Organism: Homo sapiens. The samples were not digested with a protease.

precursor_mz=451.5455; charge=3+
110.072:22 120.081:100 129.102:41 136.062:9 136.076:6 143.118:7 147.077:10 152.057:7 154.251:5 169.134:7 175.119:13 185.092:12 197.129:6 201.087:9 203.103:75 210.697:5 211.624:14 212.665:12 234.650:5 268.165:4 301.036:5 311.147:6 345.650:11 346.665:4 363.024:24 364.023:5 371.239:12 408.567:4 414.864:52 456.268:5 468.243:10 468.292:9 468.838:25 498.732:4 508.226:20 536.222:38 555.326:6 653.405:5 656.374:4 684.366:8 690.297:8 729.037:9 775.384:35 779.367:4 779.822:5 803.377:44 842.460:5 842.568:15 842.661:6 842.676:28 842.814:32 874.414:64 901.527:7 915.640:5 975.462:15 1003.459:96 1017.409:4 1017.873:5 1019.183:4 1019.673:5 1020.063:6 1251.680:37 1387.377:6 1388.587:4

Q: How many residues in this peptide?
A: 13 residues in total.

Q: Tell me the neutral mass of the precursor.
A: In daltons, 1351.615, from (m/z − 1.00728) × 3.

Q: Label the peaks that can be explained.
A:
* 110.072 = imm(H)
* 120.081 = imm(F)
* 147.077 = a(2)
* 185.092 = y(2)-18
* 201.087 = int. AE
* 203.103 = y(2)
* 268.165 = int. PGI
* 345.650 = b(7)^2
* 468.243 = int. PGIAE
* 508.226 = a(5)
* 536.222 = b(5)
* 690.297 = b(7)
* 775.384 = a(8)
* 803.377 = b(8)
* 874.414 = b(9)
* 975.462 = a(10)
* 1003.459 = b(10)

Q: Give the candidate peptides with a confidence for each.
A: SSSHHPGIAEFPS - 0.99

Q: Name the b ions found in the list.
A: b5, b7, b8, b9 and b10.

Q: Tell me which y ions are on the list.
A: y2.